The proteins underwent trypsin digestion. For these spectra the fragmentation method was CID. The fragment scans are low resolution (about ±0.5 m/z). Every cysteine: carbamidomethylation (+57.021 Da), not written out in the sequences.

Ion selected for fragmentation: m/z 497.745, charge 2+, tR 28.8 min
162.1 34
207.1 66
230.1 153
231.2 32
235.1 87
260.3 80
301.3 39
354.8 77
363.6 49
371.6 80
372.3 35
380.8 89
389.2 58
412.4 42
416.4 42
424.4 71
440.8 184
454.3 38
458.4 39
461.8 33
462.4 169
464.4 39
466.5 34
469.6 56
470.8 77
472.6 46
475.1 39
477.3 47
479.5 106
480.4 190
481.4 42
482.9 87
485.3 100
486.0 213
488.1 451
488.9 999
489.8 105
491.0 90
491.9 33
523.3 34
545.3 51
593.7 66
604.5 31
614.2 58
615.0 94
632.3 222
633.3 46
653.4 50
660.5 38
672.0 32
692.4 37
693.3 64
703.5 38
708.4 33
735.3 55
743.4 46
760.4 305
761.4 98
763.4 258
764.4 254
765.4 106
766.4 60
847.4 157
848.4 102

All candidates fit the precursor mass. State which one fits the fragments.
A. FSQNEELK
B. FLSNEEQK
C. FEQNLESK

A fits best.

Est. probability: 0.99
Fragment matches: 488.9 parent-H2O++, 760.4 y6, 632.3 y5, 847.4 y7, 848.4 b7, 761.4 y6 M+1, 380.8 y6++, 235.1 b2, 260.3 y2, 207.1 a2, 389.2 y3, 735.3 b6, 477.3 b4, 743.4 y6-NH3, 633.3 y5 M+1